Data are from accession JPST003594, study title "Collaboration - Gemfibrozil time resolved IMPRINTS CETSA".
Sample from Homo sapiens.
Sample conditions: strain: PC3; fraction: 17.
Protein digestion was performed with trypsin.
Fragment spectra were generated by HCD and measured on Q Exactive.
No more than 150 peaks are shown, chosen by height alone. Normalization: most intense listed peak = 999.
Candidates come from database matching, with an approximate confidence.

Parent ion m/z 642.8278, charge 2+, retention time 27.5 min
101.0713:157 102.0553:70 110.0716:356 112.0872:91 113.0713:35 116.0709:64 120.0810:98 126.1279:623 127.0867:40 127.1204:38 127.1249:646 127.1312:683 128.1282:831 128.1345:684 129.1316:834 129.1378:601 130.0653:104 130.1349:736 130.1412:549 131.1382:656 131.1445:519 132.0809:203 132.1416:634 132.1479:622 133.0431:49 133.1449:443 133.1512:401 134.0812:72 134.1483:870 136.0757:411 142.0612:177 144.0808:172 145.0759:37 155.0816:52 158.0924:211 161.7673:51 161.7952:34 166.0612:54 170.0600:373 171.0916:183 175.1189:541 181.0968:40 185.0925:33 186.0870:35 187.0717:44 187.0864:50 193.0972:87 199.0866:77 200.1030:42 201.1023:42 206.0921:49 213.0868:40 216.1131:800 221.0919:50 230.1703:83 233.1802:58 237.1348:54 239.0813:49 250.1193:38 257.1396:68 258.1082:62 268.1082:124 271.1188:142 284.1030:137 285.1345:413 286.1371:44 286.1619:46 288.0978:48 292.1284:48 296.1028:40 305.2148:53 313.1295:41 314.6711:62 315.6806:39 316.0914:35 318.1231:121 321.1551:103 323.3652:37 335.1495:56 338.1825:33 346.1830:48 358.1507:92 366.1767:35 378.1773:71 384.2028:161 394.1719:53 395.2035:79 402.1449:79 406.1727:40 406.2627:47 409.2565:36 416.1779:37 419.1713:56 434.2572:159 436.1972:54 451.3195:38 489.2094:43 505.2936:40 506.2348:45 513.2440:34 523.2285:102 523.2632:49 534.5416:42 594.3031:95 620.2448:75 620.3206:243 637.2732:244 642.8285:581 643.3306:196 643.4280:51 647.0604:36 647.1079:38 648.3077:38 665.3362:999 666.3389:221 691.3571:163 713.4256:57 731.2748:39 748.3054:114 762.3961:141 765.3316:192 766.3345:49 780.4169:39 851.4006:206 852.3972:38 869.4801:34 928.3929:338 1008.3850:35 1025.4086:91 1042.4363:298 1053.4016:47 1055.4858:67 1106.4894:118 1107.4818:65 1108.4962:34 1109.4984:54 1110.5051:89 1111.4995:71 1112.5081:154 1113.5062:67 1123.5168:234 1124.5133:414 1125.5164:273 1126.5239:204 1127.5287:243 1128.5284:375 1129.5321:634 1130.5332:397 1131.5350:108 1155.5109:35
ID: [TMTpro]-EADAAQGYR (almost certain, 99%)
Modified residues: a TMTpro tag on the N-terminus; Chemical formula: C48[13C]7H86N14[15N]2O19; Precursor error: -1.6 ppm; Share of listed intensity explained: 57%; Backbone bonds with an ion: 8 of 8; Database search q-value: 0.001; Protein: Glycogen [starch] synthase, muscle (GYS1, P13807); Position in protein: 627-635; Specificity: one end was not made by the enzyme; Residues whose order the peaks leave open: none
Identified fragments: 175.1189: y1; 338.1825: y2; 395.2035: y3; 523.2632: y4; 594.3031: y5; 665.3362: y6; 851.4006: y8; 434.2572: b1; 505.2936: b2; 620.3206: b3; 691.3571: b4; 762.3961: b5; 158.0924: y1-NH3; 321.1551: y2-NH3; 378.1773: y3-NH3; 506.2348: y4-NH3; 648.3077: y6-NH3; 406.2627: a1; 642.8285: precursor 2+; 258.1082: int. ADA; 101.0713: imm(Q); 102.0553: imm(E); 112.0872: imm(R-NH3); 136.0757: imm(Y); 305.2148: cleaved tag; 126.1279: reporter; 127.1204: reporter; 127.1249: reporter; 127.1312: reporter; 128.1282: reporter; 128.1345: reporter; 129.1316: reporter; 129.1378: reporter; 130.1349: reporter; 130.1412: reporter; 131.1382: reporter; 131.1445: reporter; 132.1416: reporter; 132.1479: reporter; 133.1449: reporter; 133.1512: reporter; 134.1483: reporter; 643.3306: precursor 2+ 13C; 666.3389: y6 13C; 852.3972: y8 13C